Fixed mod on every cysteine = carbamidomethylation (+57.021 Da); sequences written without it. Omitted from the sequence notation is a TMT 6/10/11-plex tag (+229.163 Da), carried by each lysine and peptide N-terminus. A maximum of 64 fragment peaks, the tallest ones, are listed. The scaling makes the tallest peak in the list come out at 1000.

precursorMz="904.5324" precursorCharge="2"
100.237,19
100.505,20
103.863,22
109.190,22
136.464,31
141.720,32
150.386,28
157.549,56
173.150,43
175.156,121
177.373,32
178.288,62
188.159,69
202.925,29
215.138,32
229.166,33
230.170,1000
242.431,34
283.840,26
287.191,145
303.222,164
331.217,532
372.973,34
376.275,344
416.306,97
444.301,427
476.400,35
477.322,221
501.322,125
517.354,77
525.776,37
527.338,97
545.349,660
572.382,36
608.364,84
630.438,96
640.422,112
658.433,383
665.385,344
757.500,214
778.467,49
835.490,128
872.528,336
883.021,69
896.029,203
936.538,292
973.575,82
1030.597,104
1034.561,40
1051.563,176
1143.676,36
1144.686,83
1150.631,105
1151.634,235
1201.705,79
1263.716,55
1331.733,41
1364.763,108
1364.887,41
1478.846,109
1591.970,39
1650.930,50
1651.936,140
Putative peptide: TLTIVDTGIGMTK 50% / TLTLVDTGIGMTK 50%
Neutral mass: 1807.050 Da
Ion assignments, assuming the first:
215.138	int(LT)
230.170	whole tag
303.222	a1
331.217	b1
376.275	y1
416.306	a2
444.301	b2
477.322	y2
517.354	a3
527.338	b3-H2O
545.349	b3
608.364	y3
630.438	a4
640.422	b4-H2O
658.433	b4
665.385	y4
757.500	b5
778.467	y5
835.490	y6
872.528	b6
936.538	y7
973.575	b7
1030.597	b8
1051.563	y8
1143.676	b9
1150.631	y9
1263.716	y10
1331.733	b11
1364.763	y11

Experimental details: The sample under study is from Mus musculus. Peptides were produced with trypsin as the protease. The mass spectrometer was Orbitrap Fusion Lumos.